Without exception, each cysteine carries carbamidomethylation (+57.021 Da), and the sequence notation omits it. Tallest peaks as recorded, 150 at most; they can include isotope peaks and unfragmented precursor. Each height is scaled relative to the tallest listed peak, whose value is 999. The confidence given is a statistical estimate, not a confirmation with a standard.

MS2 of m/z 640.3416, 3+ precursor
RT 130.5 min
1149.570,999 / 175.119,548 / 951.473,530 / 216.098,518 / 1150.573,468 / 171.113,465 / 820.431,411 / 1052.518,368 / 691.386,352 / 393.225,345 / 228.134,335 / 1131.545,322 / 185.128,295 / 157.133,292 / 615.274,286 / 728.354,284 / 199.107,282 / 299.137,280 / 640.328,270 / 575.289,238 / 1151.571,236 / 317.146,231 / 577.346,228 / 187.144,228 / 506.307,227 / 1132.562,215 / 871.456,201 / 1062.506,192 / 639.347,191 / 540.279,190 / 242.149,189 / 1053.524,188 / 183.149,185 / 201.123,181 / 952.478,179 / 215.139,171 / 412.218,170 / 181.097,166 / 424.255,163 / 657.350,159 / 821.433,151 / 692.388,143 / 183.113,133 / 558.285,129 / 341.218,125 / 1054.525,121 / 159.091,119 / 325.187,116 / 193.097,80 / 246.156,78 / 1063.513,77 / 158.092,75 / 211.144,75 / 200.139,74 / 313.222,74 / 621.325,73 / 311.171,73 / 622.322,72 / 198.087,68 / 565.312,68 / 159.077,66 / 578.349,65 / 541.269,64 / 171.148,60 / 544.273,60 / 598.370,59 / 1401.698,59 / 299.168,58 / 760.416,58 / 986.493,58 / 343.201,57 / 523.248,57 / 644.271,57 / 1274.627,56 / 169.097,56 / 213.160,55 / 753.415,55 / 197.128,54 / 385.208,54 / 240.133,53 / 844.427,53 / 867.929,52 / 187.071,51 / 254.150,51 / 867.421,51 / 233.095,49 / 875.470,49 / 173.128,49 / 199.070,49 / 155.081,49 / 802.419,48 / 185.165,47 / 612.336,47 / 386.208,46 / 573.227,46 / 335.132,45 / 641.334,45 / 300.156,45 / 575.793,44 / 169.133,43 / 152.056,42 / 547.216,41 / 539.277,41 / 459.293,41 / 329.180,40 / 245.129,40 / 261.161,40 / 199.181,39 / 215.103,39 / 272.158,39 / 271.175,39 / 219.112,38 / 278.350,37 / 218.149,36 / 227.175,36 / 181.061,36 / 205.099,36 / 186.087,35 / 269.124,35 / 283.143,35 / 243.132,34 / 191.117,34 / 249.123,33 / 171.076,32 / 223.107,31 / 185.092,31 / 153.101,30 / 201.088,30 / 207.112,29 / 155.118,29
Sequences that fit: {"TNTIGAVIPTMENAIFAR": "99%"}
Mods: none
Molecular formula: C84H139N23O26S
Theoretical neutral mass: 1917.9982 Da
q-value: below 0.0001
From protein: Transcriptional regulator, LacI family (hpsR, Q5LVV5)
Residues: 67-84
Taxon: Ruegeria pomeroyi
Order not fixed by the main ion series: T1-N2, I4-A6
Assigned peaks:
int. AI-CO: 157.133
y(1)-NH3: 158.092
int. IG: 171.113
y(1): 175.119
int. PT-H2O: 181.097
int. IP-CO: 183.149
int. AI: 185.128
int. VI-CO: 185.165
int. NA: 186.087
int. TI-CO: 187.144
int. FA-CO: 191.117
int. TI-H2O: 197.128
b(2)-H2O: 198.087
b(2)-NH3: 199.070
int. PT: 199.107
int. TM-CO: 205.099
int. IP: 211.144
int. VI: 213.160
int. TI: 215.139
b(2): 216.098
int. FA: 219.112
int. GAV: 228.134
int. TM: 233.095
int. IGA: 242.149
y(2): 246.156
int. TIG-H2O: 254.150
int. IF: 261.161
int. TIG: 272.158
b(3)-H2O: 299.137
int. NTI-H2O: 311.171
b(3): 317.146
int. NTI: 329.180
int. IGAV: 341.218
y(3): 393.225
b(4)-H2O: 412.218
y(4): 506.307
b(6)-H2O: 540.279
b(6): 558.285
y(10) 2+: 575.289
y(10) 2+ iso1: 575.793
y(5): 577.346
y(5) iso1: 578.349
int. PTMENA: 644.271
b(7): 657.350
y(6): 691.386
y(6) iso1: 692.388
b(8)-NH3: 753.415
y(7)-H2O: 802.419
y(7): 820.431
y(7) iso1: 821.433
y(8): 951.473
y(8) iso1: 952.478
y(9): 1052.518
y(9) iso1: 1053.524
y(9) iso2: 1054.525
y(10): 1149.570
y(10) iso1: 1150.573
y(10) iso2: 1151.571

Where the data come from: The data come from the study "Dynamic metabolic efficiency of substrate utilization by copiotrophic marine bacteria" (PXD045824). Species in the dataset: Alteromonas macleodii and Ruegeria pomeroyi DSS-3. Sample conditions: strain: DSS-3; material: cells; medium: glucose + acetate. Cleaved with trypsin. The experiment used Orbitrap Fusion as its mass spectrometer.